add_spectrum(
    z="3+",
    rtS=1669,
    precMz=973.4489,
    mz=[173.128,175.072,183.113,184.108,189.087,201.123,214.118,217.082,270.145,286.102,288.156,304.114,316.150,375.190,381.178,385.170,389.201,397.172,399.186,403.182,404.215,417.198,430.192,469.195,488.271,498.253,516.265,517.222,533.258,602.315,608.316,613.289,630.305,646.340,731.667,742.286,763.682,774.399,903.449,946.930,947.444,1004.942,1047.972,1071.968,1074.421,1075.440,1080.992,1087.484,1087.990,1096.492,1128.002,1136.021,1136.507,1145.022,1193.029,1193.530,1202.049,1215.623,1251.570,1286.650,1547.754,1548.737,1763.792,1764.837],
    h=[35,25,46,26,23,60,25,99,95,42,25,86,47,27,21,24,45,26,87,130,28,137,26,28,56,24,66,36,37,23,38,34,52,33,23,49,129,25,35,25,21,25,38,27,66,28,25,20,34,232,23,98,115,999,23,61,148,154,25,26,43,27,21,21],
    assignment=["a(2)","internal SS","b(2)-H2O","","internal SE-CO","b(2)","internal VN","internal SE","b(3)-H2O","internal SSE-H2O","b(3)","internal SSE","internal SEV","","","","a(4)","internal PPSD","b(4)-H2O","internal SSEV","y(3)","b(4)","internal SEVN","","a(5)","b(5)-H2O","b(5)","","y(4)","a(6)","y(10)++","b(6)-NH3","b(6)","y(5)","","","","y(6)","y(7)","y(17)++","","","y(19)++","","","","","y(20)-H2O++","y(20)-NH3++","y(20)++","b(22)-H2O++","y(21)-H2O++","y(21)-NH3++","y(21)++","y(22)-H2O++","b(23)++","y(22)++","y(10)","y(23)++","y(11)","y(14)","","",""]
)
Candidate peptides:
  ISSEVNPPSDETDSSSAPSKEQLEQEK - firm
Mods: none; Theoretical neutral mass: 2917.3312 Da; Precursor mass error: -2.2 ppm; Cleavages seen: 16 of 26; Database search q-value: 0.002; Protein match: Eukaryotic translation initiation factor 4 gamma 2 (EIF4G2, P78344); Location: 780-806; Organism: Homo sapiens; Order not shown by the fragments: I1-S2, S9-D10, E11-D13, P18-K20, Q25-K27

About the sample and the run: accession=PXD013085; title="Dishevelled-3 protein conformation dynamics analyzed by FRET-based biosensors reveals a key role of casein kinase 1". Sampled organism(s): Homo sapiens. The sample: strain: HEK293; material: immunoprecipitated FLAG-DVL3 gel band from cells; genotype: FLAG-DVL3 overexpression; extract: TiO2 phosphopeptide enrichment; method: nanoLC-MS/MS DDA HCD, 65 min gradient. Proteolysis: trypsin. Fragmentation = HCD.